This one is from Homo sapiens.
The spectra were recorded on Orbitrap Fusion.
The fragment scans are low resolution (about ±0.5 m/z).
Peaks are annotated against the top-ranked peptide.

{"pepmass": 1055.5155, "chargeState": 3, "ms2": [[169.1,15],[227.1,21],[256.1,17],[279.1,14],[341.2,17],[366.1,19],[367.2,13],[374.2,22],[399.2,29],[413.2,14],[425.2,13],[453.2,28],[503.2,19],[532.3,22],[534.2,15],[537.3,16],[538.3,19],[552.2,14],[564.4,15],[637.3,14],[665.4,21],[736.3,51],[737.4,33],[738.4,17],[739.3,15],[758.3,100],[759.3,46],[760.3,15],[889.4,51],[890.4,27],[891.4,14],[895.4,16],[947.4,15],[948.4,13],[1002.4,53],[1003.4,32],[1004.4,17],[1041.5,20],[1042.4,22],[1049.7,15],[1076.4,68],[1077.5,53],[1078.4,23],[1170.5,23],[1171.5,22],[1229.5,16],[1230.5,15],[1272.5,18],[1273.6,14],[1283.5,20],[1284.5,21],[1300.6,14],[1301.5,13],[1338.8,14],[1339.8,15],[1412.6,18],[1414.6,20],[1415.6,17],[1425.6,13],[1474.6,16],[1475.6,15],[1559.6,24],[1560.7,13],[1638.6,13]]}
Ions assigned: 256.1 [y2+] | 532.3 [y4+] | 564.4 [b5+] | 637.3 [b12++] | 736.3 [b7+] | 758.3 [y6+] | 759.3 [y6+ iso1] | 889.4 [y7+] | 890.4 [y7+ iso1] | 947.4 [b9+] | 1002.4 [y8+] | 1003.4 [y8+ iso1] | 1049.7 [p-H2O+++] | 1076.4 [b10+] | 1077.5 [b10+ iso1] | 1229.5 [y10+] | 1230.5 [y10+ iso1] | 1272.5 [b12+ or y22++] | 1300.6 [y11+] | 1301.5 [y11+ iso1] | 1414.6 [y12+] | 1415.6 [y12+ iso1] | 1474.6 [b14+] | 1475.6 [b14+ iso1]
Candidate: VVLHDGDPNEPVSDYINANIIMPEFETK(+8.01)
Confidence in the match: 0.99
Alternatives: none
Mods: a heavy SILAC label on K28; Mass error: -0.5 ppm; Intensity explained: 50%; Bond coverage: 14 of 27; Taxon: Homo sapiens